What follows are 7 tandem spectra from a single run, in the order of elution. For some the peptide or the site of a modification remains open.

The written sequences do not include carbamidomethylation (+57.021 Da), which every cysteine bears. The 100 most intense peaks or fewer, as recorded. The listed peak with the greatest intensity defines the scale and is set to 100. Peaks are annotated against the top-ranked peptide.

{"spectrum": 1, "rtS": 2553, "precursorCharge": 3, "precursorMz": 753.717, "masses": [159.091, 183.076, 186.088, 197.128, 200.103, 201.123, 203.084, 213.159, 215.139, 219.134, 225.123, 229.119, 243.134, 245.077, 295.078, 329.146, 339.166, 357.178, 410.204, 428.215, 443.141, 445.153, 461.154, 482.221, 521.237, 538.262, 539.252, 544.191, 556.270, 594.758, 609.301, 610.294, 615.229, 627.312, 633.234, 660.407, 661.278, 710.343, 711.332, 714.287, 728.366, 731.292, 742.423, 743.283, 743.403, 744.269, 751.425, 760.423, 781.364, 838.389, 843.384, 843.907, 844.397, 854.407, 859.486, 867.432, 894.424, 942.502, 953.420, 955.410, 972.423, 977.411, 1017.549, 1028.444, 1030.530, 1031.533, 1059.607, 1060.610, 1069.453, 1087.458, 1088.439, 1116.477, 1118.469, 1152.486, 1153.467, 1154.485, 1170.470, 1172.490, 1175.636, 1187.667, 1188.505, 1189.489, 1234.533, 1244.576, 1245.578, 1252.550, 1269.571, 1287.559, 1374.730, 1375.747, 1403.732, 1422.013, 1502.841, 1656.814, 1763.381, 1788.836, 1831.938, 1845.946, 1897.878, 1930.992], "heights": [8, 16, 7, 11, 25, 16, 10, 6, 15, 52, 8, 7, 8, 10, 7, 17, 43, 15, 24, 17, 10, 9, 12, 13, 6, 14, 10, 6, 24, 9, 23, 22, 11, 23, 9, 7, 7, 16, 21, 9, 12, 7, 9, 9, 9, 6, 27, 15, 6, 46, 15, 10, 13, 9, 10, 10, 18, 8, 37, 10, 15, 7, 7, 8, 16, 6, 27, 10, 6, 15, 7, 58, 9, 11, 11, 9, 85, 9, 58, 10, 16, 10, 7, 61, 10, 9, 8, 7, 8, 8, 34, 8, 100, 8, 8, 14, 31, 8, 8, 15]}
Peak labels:
- 183.08: b2-NH3+
- 200.10: b2+
- 329.15: b3+
- 339.17: internal QEV-H2O
- 357.18: internal QEV
- 410.20: b4-H2O+
- 428.22: b4+
- 660.41: y6+
- 743.40: y14-NH3++
- 838.39: b8-H2O+
- 953.42: b9-H2O+
- 1017.55: y9+
- 1030.53: y19++
- 1175.64: y11+
- 1403.73: y13+
- 1831.94: y17+
- 1930.99: y18+
Rank 1: AQEVVDDVDISAEDIKKGAEK
Estimated confidence: good
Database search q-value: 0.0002

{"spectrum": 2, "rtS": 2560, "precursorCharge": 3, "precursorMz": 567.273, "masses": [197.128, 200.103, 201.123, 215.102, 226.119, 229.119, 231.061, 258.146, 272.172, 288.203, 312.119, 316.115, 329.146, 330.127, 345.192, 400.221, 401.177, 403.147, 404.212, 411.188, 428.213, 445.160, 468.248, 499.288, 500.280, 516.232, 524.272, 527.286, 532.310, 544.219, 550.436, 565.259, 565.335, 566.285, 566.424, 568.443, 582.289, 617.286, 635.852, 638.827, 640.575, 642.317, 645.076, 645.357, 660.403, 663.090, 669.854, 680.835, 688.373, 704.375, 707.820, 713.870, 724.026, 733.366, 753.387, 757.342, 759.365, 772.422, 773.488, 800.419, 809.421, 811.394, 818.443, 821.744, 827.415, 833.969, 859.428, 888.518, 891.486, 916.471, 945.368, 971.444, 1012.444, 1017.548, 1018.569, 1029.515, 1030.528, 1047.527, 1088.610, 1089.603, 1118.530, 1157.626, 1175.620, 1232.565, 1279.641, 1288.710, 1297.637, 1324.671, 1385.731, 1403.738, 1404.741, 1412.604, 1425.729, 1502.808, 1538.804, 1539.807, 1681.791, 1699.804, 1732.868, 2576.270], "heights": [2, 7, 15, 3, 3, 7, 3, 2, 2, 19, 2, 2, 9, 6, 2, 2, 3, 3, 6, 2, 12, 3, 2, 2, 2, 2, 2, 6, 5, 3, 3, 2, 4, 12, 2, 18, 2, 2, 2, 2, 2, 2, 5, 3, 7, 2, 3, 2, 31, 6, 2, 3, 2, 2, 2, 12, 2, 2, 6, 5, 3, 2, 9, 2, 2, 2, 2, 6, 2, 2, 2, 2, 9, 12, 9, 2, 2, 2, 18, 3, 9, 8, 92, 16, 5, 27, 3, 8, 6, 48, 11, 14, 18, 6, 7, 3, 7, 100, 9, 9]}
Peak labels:
- 197.13: a2+
- 288.20: y2+
- 468.25: b4+
- 565.26: b5-NH3+
- 582.29: b5+
- 680.84: y10++
- 688.37: y5+
- 1012.44: b8+
- 1118.53: y8+
- 1232.57: y9+
- 1412.60: b11+
- 1699.80: parent+
Rank 1: [-17.0265]-QLDKNWEDERDLR
Estimated confidence: good
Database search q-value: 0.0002

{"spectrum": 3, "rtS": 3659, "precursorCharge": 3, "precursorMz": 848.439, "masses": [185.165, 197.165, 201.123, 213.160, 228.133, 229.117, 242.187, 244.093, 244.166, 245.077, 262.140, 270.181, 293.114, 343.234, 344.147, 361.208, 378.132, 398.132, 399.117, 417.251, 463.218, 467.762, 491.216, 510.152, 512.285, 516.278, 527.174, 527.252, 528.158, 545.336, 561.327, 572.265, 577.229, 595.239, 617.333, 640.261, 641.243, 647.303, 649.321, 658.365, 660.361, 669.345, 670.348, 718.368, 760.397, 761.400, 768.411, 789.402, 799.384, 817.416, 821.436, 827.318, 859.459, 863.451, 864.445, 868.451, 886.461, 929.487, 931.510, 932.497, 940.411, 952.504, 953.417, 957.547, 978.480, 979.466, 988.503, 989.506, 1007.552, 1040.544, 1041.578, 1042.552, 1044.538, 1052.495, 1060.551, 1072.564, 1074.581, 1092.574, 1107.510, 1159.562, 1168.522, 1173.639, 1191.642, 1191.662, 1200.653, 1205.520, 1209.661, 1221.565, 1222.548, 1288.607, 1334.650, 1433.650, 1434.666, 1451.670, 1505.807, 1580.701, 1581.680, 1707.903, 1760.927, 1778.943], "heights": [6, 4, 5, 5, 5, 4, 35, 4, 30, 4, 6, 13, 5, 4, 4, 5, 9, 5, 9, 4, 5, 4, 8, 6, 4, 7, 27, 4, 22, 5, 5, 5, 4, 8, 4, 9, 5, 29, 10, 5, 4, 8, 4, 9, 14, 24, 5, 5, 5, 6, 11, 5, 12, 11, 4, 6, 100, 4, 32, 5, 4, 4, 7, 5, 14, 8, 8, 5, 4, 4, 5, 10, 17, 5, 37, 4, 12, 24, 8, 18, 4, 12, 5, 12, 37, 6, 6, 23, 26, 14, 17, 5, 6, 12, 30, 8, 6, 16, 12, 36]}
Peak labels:
- 262.14: y2+
- 361.21: y3+
- 467.76: b8-H2O++
- 512.29: b9++
- 561.33: y5+
- 658.37: b6-H2O+
- 821.44: b7-H2O+
- 863.45: y8+
- 978.48: y9+
- 1092.57: b10-H2O+
- 1107.51: y10+
- 1191.66: b11-H2O+
- 1209.66: b11+
- 1221.57: y11+
- 1334.65: y12+
Rank 1: EAKLPHYLASVLNEDSNTSLVDK
Estimated confidence: good
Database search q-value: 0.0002

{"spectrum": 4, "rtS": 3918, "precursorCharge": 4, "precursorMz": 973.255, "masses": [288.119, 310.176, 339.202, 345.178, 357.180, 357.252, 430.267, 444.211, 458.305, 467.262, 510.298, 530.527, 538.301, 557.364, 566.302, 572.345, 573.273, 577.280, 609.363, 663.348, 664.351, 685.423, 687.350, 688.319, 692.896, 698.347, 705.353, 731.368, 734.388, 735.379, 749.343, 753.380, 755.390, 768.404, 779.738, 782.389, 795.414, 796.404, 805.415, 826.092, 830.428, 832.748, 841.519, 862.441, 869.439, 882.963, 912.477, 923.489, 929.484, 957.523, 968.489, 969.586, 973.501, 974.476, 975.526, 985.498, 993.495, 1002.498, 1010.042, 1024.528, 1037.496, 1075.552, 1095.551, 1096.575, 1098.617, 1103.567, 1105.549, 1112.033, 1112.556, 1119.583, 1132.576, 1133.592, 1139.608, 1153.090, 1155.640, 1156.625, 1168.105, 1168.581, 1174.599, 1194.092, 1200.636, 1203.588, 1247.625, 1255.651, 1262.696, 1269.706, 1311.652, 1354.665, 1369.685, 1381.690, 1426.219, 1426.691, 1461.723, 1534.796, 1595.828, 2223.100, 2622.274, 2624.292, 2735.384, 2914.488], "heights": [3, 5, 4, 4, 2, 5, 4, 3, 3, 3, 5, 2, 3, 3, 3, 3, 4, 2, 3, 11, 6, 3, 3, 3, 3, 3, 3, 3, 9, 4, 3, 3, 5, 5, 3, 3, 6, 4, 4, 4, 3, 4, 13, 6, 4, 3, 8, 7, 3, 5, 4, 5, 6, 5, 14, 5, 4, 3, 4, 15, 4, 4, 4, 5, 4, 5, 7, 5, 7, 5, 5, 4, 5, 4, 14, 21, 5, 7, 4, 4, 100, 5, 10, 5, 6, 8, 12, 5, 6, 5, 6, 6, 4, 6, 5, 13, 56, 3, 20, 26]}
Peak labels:
- 288.12: internal SAE
- 357.25: y3+
- 458.31: y4+
- 557.36: y5+
- 573.27: internal PVNFD
- 685.42: y6+
- 841.52: y8+
- 912.48: b24+++
- 969.59: y9+
- 985.50: b9-NH3+
- 1002.50: b9+
- 1098.62: y10+
- 1155.64: y11+
- 1168.11: b20++
- 1311.65: b23++
- 1534.80: b13+
- 2622.27: b23+
- 2735.38: b24+
Rank 1: KSSTFHSNLKFEKPVNFDDISAEIGEQGVQVTLPK
Estimated confidence: good
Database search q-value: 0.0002

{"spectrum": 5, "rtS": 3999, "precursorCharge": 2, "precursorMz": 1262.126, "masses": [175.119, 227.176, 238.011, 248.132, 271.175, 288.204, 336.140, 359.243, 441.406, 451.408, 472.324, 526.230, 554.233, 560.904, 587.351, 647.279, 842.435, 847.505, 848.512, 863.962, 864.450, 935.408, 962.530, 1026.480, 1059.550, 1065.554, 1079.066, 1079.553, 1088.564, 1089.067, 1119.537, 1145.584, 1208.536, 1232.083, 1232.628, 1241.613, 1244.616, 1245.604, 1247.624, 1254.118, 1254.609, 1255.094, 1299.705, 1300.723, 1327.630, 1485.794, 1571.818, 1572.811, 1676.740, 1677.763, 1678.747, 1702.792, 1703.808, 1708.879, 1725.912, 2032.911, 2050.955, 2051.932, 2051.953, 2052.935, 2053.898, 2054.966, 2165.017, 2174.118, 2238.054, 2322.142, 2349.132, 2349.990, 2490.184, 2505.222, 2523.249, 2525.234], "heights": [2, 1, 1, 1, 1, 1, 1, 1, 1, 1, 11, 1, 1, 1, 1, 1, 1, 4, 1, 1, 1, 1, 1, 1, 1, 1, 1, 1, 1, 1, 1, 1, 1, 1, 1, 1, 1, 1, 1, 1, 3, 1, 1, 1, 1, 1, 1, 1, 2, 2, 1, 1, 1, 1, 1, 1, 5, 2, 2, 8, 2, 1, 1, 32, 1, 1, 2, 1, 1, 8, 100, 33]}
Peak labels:
- 175.12: y1+
- 271.18: y2-NH3+
- 288.20: y2+
- 336.14: internal GFM
- 359.24: y3+
- 472.32: y4+
- 587.35: y5+
- 847.51: y7+
- 848.51: y7+ isotope
- 935.41: b8+
- 962.53: y8+
- 1299.71: y11-NH3+
- 1571.82: y14-NH3+
- 1572.81: y14-NH3+ isotope
- 1676.74: b15+
- 1708.88: y15-NH3+
- 1725.91: y15+
- 2051.93: b18+
- 2165.02: b19+
- 2174.12: y19+
- 2349.13: b21+
- 2523.25: parent+
Rank 1: YADGFMIHSGQPTRDFIDIAIR
Estimated confidence: tentative

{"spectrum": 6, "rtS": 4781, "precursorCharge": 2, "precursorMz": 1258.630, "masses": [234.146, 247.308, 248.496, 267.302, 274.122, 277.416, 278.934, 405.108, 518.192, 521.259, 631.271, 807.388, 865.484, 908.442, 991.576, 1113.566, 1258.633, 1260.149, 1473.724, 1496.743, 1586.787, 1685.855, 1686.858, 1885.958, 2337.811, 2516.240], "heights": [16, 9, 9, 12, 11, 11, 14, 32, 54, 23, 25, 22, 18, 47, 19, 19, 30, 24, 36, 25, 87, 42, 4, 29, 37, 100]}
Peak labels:
- 234.15: y2+
- 274.12: b2+
- 405.11: internal CED
- 518.19: b4+
- 521.26: y5+
- 631.27: b5+
- 807.39: y8+
- 908.44: y9+
- 1113.57: y21-NH3++
- 1258.63: parent++
- 1473.72: y14+
- 1586.79: y15+
- 1685.86: y16+
- 1686.86: y16+ isotope
- 1885.96: y18+
Rank 1: ICEDILSVLSDHLITSAQTGESK
Estimated confidence: good
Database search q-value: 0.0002

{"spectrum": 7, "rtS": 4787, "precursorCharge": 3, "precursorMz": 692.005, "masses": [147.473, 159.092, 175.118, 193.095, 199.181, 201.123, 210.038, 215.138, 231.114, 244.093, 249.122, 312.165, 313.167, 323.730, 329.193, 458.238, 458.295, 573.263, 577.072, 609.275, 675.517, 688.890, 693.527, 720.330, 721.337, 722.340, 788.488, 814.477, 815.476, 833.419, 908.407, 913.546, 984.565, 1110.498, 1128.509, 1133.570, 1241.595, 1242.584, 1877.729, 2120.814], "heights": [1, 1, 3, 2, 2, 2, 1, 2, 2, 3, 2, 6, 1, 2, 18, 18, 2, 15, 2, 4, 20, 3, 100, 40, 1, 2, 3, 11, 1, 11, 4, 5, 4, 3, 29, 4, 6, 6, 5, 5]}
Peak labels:
- 159.09: immonium W
- 175.12: y1+
- 193.10: a2+
- 312.17: y3-NH3+
- 313.17: y3-NH3+ isotope
- 329.19: y3+
- 458.24: y4+
- 573.26: y5+
- 720.33: y6+
- 721.34: y6+ isotope
- 833.42: y7+
- 1110.50: b10-H2O+
- 1128.51: b10+
- 1241.60: b11+
Rank 1: GYIWGHDLGELLFDEPGR
Estimated confidence: good
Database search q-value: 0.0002

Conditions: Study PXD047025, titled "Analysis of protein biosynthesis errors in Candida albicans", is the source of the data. organism=Candida albicans. Conditions of this sample: strain: T0; genotype: wild type; material: cells; medium: YPD; time: exponential phase (OD 1.0-1.5). Protease for the digest: trypsin. The data come from Q Exactive.